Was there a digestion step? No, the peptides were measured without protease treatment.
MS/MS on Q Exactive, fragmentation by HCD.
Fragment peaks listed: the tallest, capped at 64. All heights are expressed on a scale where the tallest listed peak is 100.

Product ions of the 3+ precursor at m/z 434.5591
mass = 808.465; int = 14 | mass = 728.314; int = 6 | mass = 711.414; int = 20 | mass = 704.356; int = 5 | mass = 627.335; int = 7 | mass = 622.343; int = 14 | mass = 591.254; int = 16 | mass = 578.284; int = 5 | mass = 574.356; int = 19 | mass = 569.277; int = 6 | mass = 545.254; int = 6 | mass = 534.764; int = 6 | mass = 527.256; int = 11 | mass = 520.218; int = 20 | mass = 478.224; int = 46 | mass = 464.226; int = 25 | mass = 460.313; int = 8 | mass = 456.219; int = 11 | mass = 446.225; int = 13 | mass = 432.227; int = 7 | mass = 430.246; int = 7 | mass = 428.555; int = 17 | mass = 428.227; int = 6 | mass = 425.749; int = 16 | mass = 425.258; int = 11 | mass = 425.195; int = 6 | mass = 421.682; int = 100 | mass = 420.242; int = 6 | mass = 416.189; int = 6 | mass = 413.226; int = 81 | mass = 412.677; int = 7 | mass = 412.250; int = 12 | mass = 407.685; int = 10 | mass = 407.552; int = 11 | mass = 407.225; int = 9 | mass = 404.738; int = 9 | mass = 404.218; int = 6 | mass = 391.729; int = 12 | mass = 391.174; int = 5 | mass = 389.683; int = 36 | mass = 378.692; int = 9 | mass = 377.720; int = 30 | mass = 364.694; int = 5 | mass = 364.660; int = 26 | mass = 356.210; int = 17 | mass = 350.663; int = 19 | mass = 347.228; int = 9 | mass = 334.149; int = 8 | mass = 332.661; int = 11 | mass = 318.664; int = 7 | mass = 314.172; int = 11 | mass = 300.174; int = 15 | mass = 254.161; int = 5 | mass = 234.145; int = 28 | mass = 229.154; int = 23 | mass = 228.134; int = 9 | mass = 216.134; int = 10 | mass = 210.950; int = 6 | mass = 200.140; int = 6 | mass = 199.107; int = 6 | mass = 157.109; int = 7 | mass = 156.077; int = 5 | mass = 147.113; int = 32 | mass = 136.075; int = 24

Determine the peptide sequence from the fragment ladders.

The precursor ion at m/z 434.5591 carries charge 3+, so its neutral mass is 1300.655 Da.

y series (read from the C-terminus; start 19.018, water plus a proton):
y1 147.113: +128.095 = K
y2 234.145: +87.032 = S
y3 347.228: +113.083 = L/I
y4 460.313: +113.085 = L/I
y5 574.356: +114.043 = N
y6 711.414: +137.058 = H
Difference between MH+ and the last y ion: 590.25 = unidentified residues

Start at 1.007 (a proton) and follow the b series from the N-terminus:
b? 391.174: +390.167 = unidentified residues
b? 520.218: +129.044 = E
b? 591.254: +71.036 = A
b? 728.314: +137.060 = H

Sequence with mass gaps: <390.167>EAHNLLSK. Any L could be I.

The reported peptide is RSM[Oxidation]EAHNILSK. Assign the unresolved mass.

Gap 390.167 -> RSM[Oxidation] (390.169)
Total: 1300.656 Da calculated, 1300.655 Da from the precursor.

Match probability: 0.99
Fragment annotation: y1+ at 147.113; NI-CO internal at 200.140; y2-H2O+ at 216.134; NI internal at 228.134; y2+ at 234.145; y3+ at 347.228; y6++ at 356.210; b6++ at 364.660; b3+ at 391.174; y7++ at 391.729; b7-H2O++ at 412.677; p-CH4SO+++ at 413.226; b7++ at 421.682; p-H2O+++ at 428.555; b4-CH4SO+ at 456.219; y4+ at 460.313; b8++ at 478.224; b4+ at 520.218; b5-CH4SO+ at 527.256; b9++ at 534.764; b10-H2O++ at 569.277; y5+ at 574.356; b10++ at 578.284; b5+ at 591.254; y6+ at 711.414; b6+ at 728.314